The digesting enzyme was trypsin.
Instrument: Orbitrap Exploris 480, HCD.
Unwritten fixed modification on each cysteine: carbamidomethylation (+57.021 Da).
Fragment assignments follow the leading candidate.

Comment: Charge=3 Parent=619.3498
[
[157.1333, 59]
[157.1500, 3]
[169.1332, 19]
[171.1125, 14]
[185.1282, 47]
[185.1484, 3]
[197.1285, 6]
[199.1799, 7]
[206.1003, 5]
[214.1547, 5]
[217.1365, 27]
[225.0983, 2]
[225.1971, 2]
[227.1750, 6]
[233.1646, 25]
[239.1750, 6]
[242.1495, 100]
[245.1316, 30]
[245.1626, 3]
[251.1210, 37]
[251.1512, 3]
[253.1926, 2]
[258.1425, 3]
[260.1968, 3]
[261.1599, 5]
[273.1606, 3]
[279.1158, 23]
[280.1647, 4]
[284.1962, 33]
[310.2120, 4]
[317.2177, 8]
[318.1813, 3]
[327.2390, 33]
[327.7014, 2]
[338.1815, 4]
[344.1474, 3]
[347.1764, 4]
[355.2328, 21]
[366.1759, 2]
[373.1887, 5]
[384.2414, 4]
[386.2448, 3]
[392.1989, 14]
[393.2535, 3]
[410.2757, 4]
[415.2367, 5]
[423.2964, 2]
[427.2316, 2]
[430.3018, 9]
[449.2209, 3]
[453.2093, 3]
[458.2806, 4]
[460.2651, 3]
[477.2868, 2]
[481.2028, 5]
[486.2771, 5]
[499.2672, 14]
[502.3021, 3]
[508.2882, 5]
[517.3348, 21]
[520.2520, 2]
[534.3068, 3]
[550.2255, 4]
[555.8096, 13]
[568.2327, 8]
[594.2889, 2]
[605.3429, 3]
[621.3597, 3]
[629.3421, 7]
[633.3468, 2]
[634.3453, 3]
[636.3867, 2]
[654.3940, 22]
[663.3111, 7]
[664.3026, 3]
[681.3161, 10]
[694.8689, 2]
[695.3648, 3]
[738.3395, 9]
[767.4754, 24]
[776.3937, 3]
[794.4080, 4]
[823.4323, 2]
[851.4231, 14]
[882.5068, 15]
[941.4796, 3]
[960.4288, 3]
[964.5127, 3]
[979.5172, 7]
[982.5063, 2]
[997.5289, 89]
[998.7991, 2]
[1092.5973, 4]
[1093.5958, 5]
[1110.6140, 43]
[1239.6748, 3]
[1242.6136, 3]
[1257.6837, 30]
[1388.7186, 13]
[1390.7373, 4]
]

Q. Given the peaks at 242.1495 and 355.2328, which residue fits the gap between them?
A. Taking the difference yields 113.0833, in agreement with leucine or isoleucine (L/I), residue mass 113.0841.

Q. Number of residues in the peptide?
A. Number of residues: 17.

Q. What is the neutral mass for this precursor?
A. A neutral mass of 1855.028 Da follows from (m/z − 1.00728) × 3.

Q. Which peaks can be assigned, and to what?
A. b3 = 242.1495, y9 = 997.5289, a2 = 157.1333, b2 = 185.1282, y10 = 1110.6140, MF-CO internal = 251.1210, a4 = 327.2390, GLL internal = 284.1962, LM internal = 245.1316, y11 = 1257.6837, LM-CO internal = 217.1365, FI-CO internal = 233.1646, y7 = 767.4754, MF internal = 279.1158, y6 = 654.3940, b4 = 355.2328, y5 = 517.3348, y8 = 882.5068, y9++ = 499.2672, GL internal = 171.1125, LMF internal = 392.1989, y12 = 1388.7186, y10++ = 555.8096, y4 = 430.3018, y3 = 317.2177, LL-CO internal = 199.1799, y11++ = 629.3421, y9-H2O = 979.5172, LL internal = 227.1750, a3 = 214.1547, N[+0.9840]DIH internal = 481.2028, y10-NH3 = 1093.5958, FI internal = 261.1599, GLLM internal = 415.2367, y10-H2O = 1092.5973, IHS internal = 338.1815, y7++ = 384.2414, y11-H2O = 1239.6748, y2 = 260.1968, SLG internal = 258.1425, y12++ M+1 = 695.3648, DIHS internal = 453.2093, IH internal = 251.1512, IN[+0.9840]D internal = 344.1474, HS internal = 225.0983, y12++ = 694.8689, DIH internal = 366.1759, y6++ = 327.7014, y6-H2O = 636.3867

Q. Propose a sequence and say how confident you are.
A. IAGLLMFIN[+0.9840]DIHSLGLK
ID confidence: firm, 99%

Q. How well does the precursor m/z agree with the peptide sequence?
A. We calculate m/z 619.3499, so the error is -0.1 ppm.

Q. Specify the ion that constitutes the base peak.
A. m/z 242.1495 is due to b3, that is, the first 3 residues (IAG), charge 1+.

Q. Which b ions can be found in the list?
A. b2, b3 and b4.

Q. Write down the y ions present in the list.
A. y2, y3, y4, y5, y6, y7, y8, y9, y10, y11 and y12.